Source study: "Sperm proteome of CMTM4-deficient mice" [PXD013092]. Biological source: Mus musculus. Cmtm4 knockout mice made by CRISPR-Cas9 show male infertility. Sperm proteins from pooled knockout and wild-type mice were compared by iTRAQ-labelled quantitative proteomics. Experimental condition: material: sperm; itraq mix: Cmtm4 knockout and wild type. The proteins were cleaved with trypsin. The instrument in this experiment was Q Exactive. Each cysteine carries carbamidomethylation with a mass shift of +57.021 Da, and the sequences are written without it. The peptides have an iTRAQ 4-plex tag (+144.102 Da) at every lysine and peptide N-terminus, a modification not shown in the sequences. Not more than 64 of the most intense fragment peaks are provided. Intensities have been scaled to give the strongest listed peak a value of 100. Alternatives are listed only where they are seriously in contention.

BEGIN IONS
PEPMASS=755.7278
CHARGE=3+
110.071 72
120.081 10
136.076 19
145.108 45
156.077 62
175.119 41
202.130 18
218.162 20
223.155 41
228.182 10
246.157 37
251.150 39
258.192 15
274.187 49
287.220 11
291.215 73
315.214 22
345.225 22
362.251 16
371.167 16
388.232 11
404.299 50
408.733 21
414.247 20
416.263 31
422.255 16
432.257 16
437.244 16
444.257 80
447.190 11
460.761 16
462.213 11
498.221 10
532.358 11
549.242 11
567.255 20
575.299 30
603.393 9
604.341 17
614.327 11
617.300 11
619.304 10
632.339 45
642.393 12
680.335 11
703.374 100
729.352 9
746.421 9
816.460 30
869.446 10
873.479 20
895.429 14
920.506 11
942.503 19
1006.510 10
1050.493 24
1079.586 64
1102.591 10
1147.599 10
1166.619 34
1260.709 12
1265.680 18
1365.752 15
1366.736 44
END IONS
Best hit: LSASEALGSAALPSHSSAISQH
Certainty: 0.99
PTMs: only the fixed ones
Error: +4.3 ppm
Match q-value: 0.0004
Protein match: Alpha-ketoglutarate dehydrogenase component 4 (Kgd4, Q9CQX8)
Residues: 33-54
Neutral mass: 2264.162 Da
Order not shown by the fragments: S4-E5, S9-A11, P13-H15, S16-I19, S20-Q21
Explained peaks: 156.077 [y1] | 371.167 [y3] | 729.352 [y7] | 1050.493 [y10] | 258.192 [b1] | 345.225 [b2] | 416.263 [b3] | 632.339 [b5] | 703.374 [b6] | 816.460 [b7] | 873.479 [b8] | 1102.591 [b11] | 614.327 [b5-H2O] | 942.503 [b9-H2O] | 604.341 [a5] | 567.255 [PSHSSA internal] | 110.071 [imm(H)] | 145.108 [intact tag]